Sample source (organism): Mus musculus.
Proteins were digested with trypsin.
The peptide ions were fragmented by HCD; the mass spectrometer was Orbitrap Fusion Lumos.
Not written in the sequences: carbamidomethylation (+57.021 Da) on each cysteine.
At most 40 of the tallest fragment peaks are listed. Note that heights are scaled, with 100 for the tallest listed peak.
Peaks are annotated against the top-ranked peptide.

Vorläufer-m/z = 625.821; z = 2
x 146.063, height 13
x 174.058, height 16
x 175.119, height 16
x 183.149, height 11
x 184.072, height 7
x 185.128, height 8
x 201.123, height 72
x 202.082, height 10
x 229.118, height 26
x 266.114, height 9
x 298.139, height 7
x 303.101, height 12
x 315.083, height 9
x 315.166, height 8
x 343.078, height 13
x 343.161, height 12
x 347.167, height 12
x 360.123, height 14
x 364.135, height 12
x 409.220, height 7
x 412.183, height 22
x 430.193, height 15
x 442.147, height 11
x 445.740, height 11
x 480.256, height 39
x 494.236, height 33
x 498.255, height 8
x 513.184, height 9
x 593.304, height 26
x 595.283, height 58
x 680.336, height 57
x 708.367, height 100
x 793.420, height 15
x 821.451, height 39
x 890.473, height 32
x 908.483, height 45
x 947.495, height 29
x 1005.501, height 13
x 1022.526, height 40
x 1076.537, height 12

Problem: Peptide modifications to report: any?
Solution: No.

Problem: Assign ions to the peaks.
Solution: y1+ +R at 175.119 | y3+ +FS at 409.220 | y4+ +A at 480.256 | y5+ +D at 595.283 | y6+ +I at 708.367 | y7+ +L at 821.451 | y8+ +S at 908.483 | y9+ +N at 1022.526 | b2+ +DL at 229.118 | b3+ +N at 343.161 | b4+ +S at 430.193 | y8-H2O+ at 890.473 | y8-H2O++ at 445.740 | y9-NH3+ at 1005.501 | b4-H2O+ at 412.183 | a2+ at 201.123 | a3+ at 315.166 | int(NS-H2O) at 184.072 | int(NS) at 202.082

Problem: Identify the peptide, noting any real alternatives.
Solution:
  DLNSLIDAFSR, probability 99%

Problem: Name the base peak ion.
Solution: The m/z 708.367 peak is y6+, meaning the last 6 residues (IDAFSR), charge 1+.